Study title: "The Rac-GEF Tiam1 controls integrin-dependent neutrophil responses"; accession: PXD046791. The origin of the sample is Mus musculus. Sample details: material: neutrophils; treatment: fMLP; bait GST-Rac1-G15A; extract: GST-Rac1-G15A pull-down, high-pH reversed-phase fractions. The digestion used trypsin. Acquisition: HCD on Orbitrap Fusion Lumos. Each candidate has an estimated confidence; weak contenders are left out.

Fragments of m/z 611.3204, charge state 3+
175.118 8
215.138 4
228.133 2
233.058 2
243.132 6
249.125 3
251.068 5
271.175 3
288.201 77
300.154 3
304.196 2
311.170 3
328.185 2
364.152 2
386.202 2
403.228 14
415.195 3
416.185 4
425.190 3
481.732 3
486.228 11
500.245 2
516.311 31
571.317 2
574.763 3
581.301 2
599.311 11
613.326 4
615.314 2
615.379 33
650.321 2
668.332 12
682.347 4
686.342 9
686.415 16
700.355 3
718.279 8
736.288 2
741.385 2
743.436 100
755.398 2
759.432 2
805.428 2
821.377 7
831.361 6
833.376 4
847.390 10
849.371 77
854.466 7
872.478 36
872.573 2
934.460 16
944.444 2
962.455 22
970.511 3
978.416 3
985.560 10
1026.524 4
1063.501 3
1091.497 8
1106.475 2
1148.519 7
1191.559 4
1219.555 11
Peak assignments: 175.118 (y1 +R); 288.201 (y2 +I); 403.228 (y3 +D); 516.311 (y4 +L); 615.379 (y5 +V); 686.415 (y6 +A); 743.436 (y7 +G); 872.478 (y8 +E); 985.560 (y9 +L); 500.245 (b4); 613.326 (b5 +I); 700.355 (b6 +S); 847.390 (b7 +M[Oxidation]); 271.175 (y2-NH3); 386.202 (y3-NH3); 854.466 (y8-H2O); 682.347 (b6-H2O); 415.195 (b7-H2O²⁺); 215.138 (int EI-CO); 228.133 (int GAV); 243.132 (int EI); 300.154 (int LEG); 328.185 (int VLD)
Interpretation: ER[Methyl]AEISM[Oxidation]LEGAVLDIR
Match confidence: very low, 25%
Alternative assignments: ERAE[Methyl]ISM[Oxidation]LEGAVLDIR (very low, 15%); E[Methyl]RAEISM[Oxidation]LEGAVLDIR (very low, 15%)